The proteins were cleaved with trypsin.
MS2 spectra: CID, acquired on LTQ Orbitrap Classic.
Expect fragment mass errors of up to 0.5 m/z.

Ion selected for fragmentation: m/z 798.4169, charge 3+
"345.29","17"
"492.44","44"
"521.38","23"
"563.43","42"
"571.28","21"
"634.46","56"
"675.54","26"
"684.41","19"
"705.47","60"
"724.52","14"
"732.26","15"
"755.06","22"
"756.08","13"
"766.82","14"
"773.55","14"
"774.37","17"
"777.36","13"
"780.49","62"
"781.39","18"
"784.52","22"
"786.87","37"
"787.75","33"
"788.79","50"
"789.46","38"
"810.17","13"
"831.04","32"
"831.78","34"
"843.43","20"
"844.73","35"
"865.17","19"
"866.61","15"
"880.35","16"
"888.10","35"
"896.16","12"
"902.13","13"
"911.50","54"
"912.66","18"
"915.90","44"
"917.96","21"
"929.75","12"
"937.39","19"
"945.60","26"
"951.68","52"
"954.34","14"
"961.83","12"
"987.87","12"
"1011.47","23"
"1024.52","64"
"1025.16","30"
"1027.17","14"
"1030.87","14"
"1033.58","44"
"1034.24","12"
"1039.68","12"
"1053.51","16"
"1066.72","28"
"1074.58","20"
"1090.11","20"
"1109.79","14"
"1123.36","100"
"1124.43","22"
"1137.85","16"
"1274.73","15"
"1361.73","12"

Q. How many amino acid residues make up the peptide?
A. It has 21 residues.

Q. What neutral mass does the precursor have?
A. With 1.00728 as the proton mass, (m/z − 1.00728) × 3 = 2392.229 Da.

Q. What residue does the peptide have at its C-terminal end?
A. It is arginine (R).

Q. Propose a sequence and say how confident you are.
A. VDIYQIDVDQEKELAAAFGIR
Conf.: 99%

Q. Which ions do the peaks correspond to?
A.
y7: 705.47
y6: 634.46
b17^2: 951.68
b13^2: 788.79
b16^2: 915.90
y18^2: 1033.58
y4: 492.44
y5: 563.43
y16^2: 888.10
y15^2: 831.78
y19^2: 1090.11
y14^2: 774.37
y3: 345.29
b19^2: 1053.51